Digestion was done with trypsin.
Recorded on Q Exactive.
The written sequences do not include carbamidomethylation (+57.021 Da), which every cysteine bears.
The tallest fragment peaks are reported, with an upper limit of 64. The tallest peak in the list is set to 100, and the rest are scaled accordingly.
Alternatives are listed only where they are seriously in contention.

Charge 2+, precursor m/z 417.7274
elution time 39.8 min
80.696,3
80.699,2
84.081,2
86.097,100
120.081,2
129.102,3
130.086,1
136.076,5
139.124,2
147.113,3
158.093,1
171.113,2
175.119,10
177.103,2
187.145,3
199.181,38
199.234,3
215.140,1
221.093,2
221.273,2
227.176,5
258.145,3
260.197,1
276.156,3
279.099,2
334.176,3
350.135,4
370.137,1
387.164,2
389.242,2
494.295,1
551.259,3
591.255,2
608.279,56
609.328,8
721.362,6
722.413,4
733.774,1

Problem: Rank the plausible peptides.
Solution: LIGFNDR
Probability correct: 99%
Other possibilities: none

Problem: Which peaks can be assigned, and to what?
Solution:
86.097 immonium L/I
120.081 immonium F
158.093 y1-NH3
171.113 internal IG
175.119 y1
199.181 a2
227.176 b2
387.164 y3-NH3
551.259 y4
591.255 y5-NH3
608.279 y5
721.362 y6

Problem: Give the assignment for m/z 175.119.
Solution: It is y1 at m/z 175.119: the last residue (R), charge 1+.